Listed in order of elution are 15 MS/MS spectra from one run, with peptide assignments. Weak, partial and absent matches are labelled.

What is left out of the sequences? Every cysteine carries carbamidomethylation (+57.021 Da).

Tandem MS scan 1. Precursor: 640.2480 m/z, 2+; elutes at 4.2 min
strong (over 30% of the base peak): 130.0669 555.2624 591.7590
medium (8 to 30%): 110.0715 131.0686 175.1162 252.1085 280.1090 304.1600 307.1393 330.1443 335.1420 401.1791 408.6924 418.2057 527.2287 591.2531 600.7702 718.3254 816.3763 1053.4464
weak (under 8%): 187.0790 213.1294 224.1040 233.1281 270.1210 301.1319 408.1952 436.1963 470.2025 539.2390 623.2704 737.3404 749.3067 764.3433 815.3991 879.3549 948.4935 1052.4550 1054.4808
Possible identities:
* (-17.03)-QWS(+79.97)PYHNER [confident, 99%]
Elemental formula: C54H71N16O19P
Mass error: -0.4 ppm
Bond coverage: 6 of 8
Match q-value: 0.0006
Identified fragments: y1 at 175.1162, y2 at 304.1600, y3 at 418.2057, y4 at 555.2624, y5 at 718.3254, y6^2+ at 408.1952, y3-NH3 at 401.1791, b2-H2O at 280.1090, a2 at 270.1210, prec-H3PO4^2+ at 591.2531, imm(H) at 110.0715

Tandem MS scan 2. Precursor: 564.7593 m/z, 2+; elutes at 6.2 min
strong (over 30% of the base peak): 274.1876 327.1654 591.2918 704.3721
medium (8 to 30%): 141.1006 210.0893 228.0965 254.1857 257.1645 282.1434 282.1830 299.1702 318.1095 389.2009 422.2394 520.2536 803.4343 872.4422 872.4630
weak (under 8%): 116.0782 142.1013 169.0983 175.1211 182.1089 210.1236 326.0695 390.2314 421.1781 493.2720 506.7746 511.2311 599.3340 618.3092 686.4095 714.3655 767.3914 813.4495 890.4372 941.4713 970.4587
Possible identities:
* ASS(+79.97)VIAMDVR [probable, 90%]
* AS(+79.97)SVIAMDVR [unlikely, 10%]
Elemental formula: C43H78N13O18PS
Mass error: -0.5 ppm
Bond coverage: 7 of 9
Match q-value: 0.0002
Identified fragments (best match): y1 at 175.1211, y2 at 274.1876, y4 at 520.2536, y5 at 591.2918, y6 at 704.3721, y7 at 803.4343, y8 at 970.4587, b3 at 326.0695, y2-NH3 at 257.1645, y8-H3PO4 at 872.4630, b3-H3PO4 at 228.0965, b4-H3PO4 at 327.1654, int AMD at 318.1095

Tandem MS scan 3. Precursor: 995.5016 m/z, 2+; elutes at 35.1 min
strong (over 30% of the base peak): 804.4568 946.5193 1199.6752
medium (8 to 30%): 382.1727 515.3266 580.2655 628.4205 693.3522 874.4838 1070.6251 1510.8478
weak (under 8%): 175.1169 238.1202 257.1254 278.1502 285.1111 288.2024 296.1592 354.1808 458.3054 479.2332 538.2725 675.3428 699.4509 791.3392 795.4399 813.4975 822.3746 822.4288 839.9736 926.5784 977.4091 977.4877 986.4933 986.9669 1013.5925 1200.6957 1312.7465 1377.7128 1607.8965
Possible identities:
* SGS(+79.97)APPTIEGSLNAIGGLLR [likely, 70%]
* S(+79.97)GSAPPTIEGSLNAIGGLLR [unlikely, 30%]
Identified fragments (best match): y1 at 175.1169, y2 at 288.2024, y4 at 458.3054, y5 at 515.3266, y6 at 628.4205, y7 at 699.4509, y8 at 813.4975, y9 at 926.5784, y10 at 1013.5925, y11 at 1070.6251, y12 at 1199.6752, y13 at 1312.7465, y15 at 1510.8478, y16 at 1607.8965, y16^2+ at 804.4568, y17^2+ at 839.9736, b8 at 791.3392, b10 at 977.4091, y16-H2O^2+ at 795.4399, y18-H3PO4^2+ at 874.4838, b5-H3PO4 at 382.1727, b6-H3PO4 at 479.2332, b7-H3PO4 at 580.2655, b8-H3PO4 at 693.3522, b15-H3PO4 at 1377.7128, prec-H3PO4^2+ at 946.5193, prec-H2O^2+ at 986.4933, int PPT-H2O at 278.1502, int PPT at 296.1592

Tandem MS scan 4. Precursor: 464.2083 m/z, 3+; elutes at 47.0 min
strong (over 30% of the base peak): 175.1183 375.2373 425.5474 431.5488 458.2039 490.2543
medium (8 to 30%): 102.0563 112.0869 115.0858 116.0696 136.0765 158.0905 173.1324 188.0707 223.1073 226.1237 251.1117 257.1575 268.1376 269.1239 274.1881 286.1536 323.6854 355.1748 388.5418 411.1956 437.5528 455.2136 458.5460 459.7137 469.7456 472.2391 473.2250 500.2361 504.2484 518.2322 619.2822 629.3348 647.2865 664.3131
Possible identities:
* ERS(+79.97)YERDTVR [confident, 99%]
Elemental formula: C53H88N19O23P
Mass error: -0.5 ppm
Bond coverage: 7 of 9
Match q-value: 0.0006
Identified fragments: y1 at 175.1183, y2 at 274.1881, y3 at 375.2373, y4 at 490.2543, y5^2+ at 323.6854, y7^2+ at 469.7456, b2 at 286.1536, y1-NH3 at 158.0905, y2-NH3 at 257.1575, y5-NH3 at 629.3348, y8-H3PO4^2+ at 504.2484, b2-H2O at 268.1376, b2-NH3 at 269.1239, b3-H3PO4 at 355.1748, b4-H3PO4 at 518.2322, b5-H3PO4 at 647.2865, b7-H3PO4^2+ at 459.7137, a1 at 102.0563, prec-H3PO4^3+ at 431.5488, prec-H2O^3+ at 458.2039, imm(R-NH3) at 112.0869, imm(Y) at 136.0765

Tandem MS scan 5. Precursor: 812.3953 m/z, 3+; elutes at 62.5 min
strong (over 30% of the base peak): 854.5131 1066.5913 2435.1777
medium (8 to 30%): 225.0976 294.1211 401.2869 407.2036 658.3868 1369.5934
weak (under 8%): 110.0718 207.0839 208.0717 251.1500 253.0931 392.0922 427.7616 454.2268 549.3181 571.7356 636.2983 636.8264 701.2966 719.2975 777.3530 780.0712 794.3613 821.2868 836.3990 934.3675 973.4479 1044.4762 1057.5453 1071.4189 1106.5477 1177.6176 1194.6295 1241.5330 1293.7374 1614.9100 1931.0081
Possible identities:
* SHS(+79.97)ISNDLHAVQPDPVAADILR [probable, 95%]
Elemental formula: C101H164N31O37P
Mass error: -0.1 ppm
Bond coverage: 12 of 21
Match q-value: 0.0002
Identified fragments: y3 at 401.2869, y6 at 658.3868, y8 at 854.5131, y8^2+ at 427.7616, y10 at 1066.5913, y11 at 1194.6295, y12 at 1293.7374, y15 at 1614.9100, y18 at 1931.0081, b2 at 225.0976, b3 at 392.0922, b4^2+ at 253.0931, b7 at 821.2868, b8 at 934.3675, b9 at 1071.4189, b10^2+ at 571.7356, b11 at 1241.5330, b12 at 1369.5934, y11-NH3 at 1177.6176, b2-H2O at 207.0839, b3-H3PO4 at 294.1211, b4-H3PO4 at 407.2036, b8-H3PO4 at 836.3990, b9-H3PO4 at 973.4479, b10-H3PO4 at 1044.4762, b12-H3PO4^2+ at 636.2983, prec at 2435.1777, int LH at 251.1500, int PVAAD at 454.2268, imm(H) at 110.0718

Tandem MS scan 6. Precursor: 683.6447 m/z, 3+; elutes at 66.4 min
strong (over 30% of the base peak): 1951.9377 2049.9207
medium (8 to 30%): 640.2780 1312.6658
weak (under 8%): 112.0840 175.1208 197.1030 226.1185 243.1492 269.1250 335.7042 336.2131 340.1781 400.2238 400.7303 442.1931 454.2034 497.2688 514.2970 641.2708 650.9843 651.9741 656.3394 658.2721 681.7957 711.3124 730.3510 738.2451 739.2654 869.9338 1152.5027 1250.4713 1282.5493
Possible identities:
* GRGS(+79.97)NADAPTQDERPIER [probable, 90%]
Elemental formula: C78H130N29O34P
Mass error: +2.4 ppm
Bond coverage: 5 of 17
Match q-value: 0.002
Identified fragments: y1 at 175.1208, y4 at 514.2970, y5^2+ at 335.7042, y6^2+ at 400.2238, y11^2+ at 656.3394, b7 at 738.2451, b12 at 1250.4713, y4-NH3 at 497.2688, b2-NH3 at 197.1030, b4-H3PO4 at 340.1781, b7-H3PO4 at 640.2780, b8-H3PO4 at 711.3124, b12-H3PO4 at 1152.5027, b13-H3PO4^2+ at 641.2708, prec-H3PO4^3+ at 650.9843, int PTQD at 442.1931

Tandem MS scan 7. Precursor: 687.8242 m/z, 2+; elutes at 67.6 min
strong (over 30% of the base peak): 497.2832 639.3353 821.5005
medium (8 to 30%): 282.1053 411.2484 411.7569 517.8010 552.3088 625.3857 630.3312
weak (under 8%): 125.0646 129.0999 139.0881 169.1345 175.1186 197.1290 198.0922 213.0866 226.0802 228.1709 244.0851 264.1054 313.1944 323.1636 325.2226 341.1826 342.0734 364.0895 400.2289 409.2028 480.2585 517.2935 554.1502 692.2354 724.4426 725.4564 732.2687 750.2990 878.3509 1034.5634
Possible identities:
* S(+79.97)SSPDPVKPPQR [possible, 50%]
* SS(+79.97)SPDPVKPPQR [unlikely, 25%]
* SSS(+79.97)PDPVKPPQR [unlikely, 20%]
Identified fragments (best match): y1 at 175.1186, y3 at 400.2289, y4 at 497.2832, y5 at 625.3857, y6 at 724.4426, y7 at 821.5005, y7^2+ at 411.2484, y9^2+ at 517.2935, b3 at 342.0734, b5 at 554.1502, b8 at 878.3509, y4-NH3 at 480.2585, b7-H2O at 732.2687, int PV-CO at 169.1345, int PV at 197.1290, int PD at 213.0866, int VK at 228.1709, int PVK at 325.2226

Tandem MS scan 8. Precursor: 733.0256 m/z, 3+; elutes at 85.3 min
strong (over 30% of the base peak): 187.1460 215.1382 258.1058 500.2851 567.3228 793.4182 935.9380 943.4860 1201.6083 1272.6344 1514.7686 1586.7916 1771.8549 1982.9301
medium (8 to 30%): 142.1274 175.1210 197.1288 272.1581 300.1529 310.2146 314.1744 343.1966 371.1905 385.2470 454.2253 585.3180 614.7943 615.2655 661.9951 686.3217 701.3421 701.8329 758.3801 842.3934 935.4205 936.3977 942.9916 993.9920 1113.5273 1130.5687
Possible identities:
* ITIGEALEAAGYS(+79.97)AGGRPVER [confident, 99%]
Elemental formula: C91H150N27O34P
Mass error: -1.2 ppm
Bond coverage: 7 of 20
Identified fragments: y1 at 175.1210, y4 at 500.2851, y16^2+ at 842.3934, y18^2+ at 935.4205, y19 at 1982.9301, b2 at 215.1382, b4 at 385.2470, b6 at 585.3180, y11-H3PO4 at 1130.5687, y12-H3PO4 at 1201.6083, y13-H3PO4 at 1272.6344, y14-H3PO4^2+ at 701.3421, y15-H3PO4 at 1514.7686, y16-H3PO4^2+ at 793.4182, y18-H3PO4 at 1771.8549, y19-H3PO4^2+ at 942.9916, b2-H2O at 197.1288, b3-H2O at 310.2146, b6-H2O at 567.3228, a2 at 187.1460, int GEA at 258.1058, int TIG at 272.1581, int IGE at 300.1529, int IGEA at 371.1905

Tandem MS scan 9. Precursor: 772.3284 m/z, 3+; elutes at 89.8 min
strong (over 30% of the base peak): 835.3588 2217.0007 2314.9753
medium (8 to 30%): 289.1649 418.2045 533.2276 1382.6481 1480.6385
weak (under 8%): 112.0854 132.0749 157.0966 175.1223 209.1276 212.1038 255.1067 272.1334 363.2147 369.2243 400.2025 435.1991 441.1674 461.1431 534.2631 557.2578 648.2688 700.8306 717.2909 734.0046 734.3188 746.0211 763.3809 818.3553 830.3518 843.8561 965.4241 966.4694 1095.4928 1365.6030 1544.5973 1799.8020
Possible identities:
* VGEDRYDPNANRLS(+79.97)DDENR [confident, 99%]
Elemental formula: C89H140N31O40P
Mass error: +1.0 ppm
Bond coverage: 8 of 18
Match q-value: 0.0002
Identified fragments: y1 at 175.1223, y2 at 289.1649, y3 at 418.2045, y4 at 533.2276, y5 at 648.2688, y12 at 1480.6385, b2 at 157.0966, b5 at 557.2578, b7 at 835.3588, y2-NH3 at 272.1334, y6-H3PO4 at 717.2909, y7-H3PO4 at 830.3518, y12-H3PO4 at 1382.6481, b16-H3PO4 at 1799.8020, prec at 2314.9753, int DRY at 435.1991, imm(R-NH3) at 112.0854

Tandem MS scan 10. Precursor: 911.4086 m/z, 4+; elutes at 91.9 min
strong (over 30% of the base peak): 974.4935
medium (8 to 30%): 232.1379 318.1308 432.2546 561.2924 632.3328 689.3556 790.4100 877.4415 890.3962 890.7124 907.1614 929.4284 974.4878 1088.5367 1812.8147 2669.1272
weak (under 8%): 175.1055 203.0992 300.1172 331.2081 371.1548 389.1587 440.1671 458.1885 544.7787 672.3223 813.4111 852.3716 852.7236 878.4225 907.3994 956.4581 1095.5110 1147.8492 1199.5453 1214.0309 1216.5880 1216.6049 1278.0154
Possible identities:
* TTDASPAREPS(+79.97)PSNPAHAGASSEQQNPSTGAETVGR [possible, 55%]
* TTDASPAREPSPSNPAHAGAS(+79.97)SEQQNPSTGAETVGR [unlikely, 10%]
* TTDASPAREPSPSNPAHAGASS(+79.97)EQQNPSTGAETVGR [unlikely, 10%]
* TTDASPAREPSPS(+79.97)NPAHAGASSEQQNPSTGAETVGR [unlikely, 10%]
Identified fragments (best match): y2 at 232.1379, y3 at 331.2081, y4 at 432.2546, y5 at 561.2924, y6 at 632.3328, y7 at 689.3556, y8 at 790.4100, y9 at 877.4415, y10 at 974.4878, y11 at 1088.5367, y11^2+ at 544.7787, y12 at 1216.5880, b2 at 203.0992, b3 at 318.1308, b9 at 929.4284, b24^2+ at 1214.0309, b25^3+ at 852.3716, b26 at 2669.1272, b26^3+ at 890.3962, y7-NH3 at 672.3223, y12-NH3 at 1199.5453, b3-H2O at 300.1172, b4-H2O at 371.1548, b5-H2O at 458.1885, b11-H3PO4 at 1095.5110, a2 at 175.1055, prec-NH3^4+ at 907.1614

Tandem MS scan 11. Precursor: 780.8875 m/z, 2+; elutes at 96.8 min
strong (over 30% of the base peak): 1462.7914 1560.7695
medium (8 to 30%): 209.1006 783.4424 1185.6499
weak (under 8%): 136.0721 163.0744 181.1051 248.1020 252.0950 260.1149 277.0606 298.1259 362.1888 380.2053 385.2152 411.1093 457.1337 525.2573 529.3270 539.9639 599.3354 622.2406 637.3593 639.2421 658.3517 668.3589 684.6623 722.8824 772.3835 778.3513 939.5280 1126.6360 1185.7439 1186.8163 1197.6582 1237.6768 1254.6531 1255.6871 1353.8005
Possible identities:
* HAS(+79.97)FVRPPLNNTK [probable, 90%]
Elemental formula: C66H106N21O21P
Mass error: -0.3 ppm
Bond coverage: 3 of 12
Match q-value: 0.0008
Identified fragments: y7 at 783.4424, y8 at 939.5280, b2 at 209.1006, b5 at 622.2406, b6 at 778.3513, a2 at 181.1051, prec-NH3^2+ at 772.3835, prec at 1560.7695

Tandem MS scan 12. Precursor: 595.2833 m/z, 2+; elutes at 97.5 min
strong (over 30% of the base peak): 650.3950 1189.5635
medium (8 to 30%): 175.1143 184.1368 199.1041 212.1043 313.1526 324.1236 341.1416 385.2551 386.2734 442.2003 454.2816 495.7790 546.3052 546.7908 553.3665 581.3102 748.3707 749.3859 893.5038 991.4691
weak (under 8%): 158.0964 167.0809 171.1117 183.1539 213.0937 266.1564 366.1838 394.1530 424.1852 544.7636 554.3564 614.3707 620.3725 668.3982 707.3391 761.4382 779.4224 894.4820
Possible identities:
* TPNEPVS(+79.97)PLR [confident, 99%]
Elemental formula: C48H81N14O19P
Mass error: -1.6 ppm
Bond coverage: 5 of 9
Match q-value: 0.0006
Identified fragments: y3 at 385.2551, y6 at 748.3707, y8 at 991.4691, y9^2+ at 544.7636, b2 at 199.1041, b3 at 313.1526, b4 at 442.2003, y1-NH3 at 158.0964, y4-H3PO4 at 454.2816, y6-H3PO4 at 650.3950, y6-NH3^2+ at 366.1838, y8-H3PO4 at 893.5038, y9-H3PO4^2+ at 495.7790, b4-H2O at 424.1852, b7-H3PO4 at 707.3391, a2 at 171.1117, prec-H3PO4^2+ at 546.3052, prec at 1189.5635, int PN at 212.1043

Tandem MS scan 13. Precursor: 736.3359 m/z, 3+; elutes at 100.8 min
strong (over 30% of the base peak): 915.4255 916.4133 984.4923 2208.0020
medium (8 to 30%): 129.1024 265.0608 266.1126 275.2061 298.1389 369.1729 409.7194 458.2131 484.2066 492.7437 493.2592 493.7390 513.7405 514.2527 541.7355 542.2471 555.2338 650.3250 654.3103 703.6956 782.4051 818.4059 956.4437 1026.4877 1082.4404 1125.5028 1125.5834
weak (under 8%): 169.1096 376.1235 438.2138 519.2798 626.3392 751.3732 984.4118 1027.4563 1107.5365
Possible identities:
* EDVKPAEADAVPS(+79.97)PAMEDKK [probable, 90%]
Elemental formula: C90H148N23O37PS
Mass error: -0.3 ppm
Bond coverage: 6 of 19
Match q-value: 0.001
Identified fragments: y2 at 275.2061, y4 at 519.2798, y5 at 650.3250, y7 at 818.4059, y9 at 1082.4404, y9^2+ at 541.7355, b10 at 1026.4877, b10^2+ at 513.7405, y1-H2O at 129.1024, y8-H2O^2+ at 484.2066, y9-H3PO4 at 984.4923, y9-H3PO4^2+ at 492.7437, b7-H2O at 751.3732, b11-H2O at 1107.5365, int PAE at 298.1389

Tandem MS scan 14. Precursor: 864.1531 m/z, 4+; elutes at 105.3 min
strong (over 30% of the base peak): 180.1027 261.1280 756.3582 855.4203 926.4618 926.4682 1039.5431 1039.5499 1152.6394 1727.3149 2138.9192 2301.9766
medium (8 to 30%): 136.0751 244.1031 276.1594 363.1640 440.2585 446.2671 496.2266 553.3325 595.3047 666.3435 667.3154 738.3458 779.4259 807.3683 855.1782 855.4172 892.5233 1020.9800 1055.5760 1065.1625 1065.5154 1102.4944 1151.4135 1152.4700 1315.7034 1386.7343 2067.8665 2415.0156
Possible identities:
* LM(+15.99)PEPTAVALLYAQQQQQLM(+15.99)HDNMGS(+79.97)GIEK [possible, 50%]
* LM(+15.99)PEPTAVALLYAQQQQQLMHDNM(+15.99)GS(+79.97)GIEK [possible, 40%]
Identified fragments (best match): y2 at 276.1594, y4 at 446.2671, y17 at 2067.8665, y18 at 2138.9192, y19 at 2301.9766, y20 at 2415.0156, y28^3+ at 1065.1625, b2 at 261.1280, b7 at 756.3582, b8 at 855.4203, b9 at 926.4682, b10 at 1039.5499, b11 at 1152.6394, b12 at 1315.7034, b13 at 1386.7343, y18-H3PO4^2+ at 1020.9800, y19-H3PO4^2+ at 1102.4944, b6-H2O at 667.3154, b7-H2O at 738.3458, prec^2+ at 1727.3149, int PTAVAL at 553.3325, imm(Y) at 136.0751

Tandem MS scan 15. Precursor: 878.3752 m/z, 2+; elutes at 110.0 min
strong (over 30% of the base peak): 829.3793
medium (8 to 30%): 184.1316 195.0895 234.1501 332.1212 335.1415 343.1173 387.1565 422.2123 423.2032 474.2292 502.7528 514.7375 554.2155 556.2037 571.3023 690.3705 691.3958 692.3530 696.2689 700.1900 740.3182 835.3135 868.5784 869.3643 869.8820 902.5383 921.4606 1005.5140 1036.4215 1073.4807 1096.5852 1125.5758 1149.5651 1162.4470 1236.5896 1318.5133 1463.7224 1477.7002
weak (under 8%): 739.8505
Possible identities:
* HGS(+79.97)ASSLDSAASLEESK [possible, 45%]
* HGSAS(+79.97)SLDSAASLEESK [unlikely, 25%]
* HGSASS(+79.97)LDSAASLEESK [unlikely, 15%]
Identified fragments (best match): y2 at 234.1501, y6 at 692.3530, y9 at 921.4606, y11 at 1149.5651, y12 at 1236.5896, b2 at 195.0895, b8 at 835.3135, y4-H2O at 474.2292, y15-H3PO4 at 1463.7224, b4-H3PO4 at 335.1415, prec-H3PO4^2+ at 829.3793, prec-H2O^2+ at 869.3643, prec-NH3^2+ at 869.8820

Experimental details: The study asks how abscisic acid signalling through protein phosphorylation changes during after-ripening, when barley seed dormancy is lost. Phosphoproteomes of embryos from barley grains were compared. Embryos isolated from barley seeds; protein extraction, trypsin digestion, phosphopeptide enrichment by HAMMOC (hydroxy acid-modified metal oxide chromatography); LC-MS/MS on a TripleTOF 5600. Proteins were cut into peptides with trypsin. Acquisition instrument: TripleTOF 5600.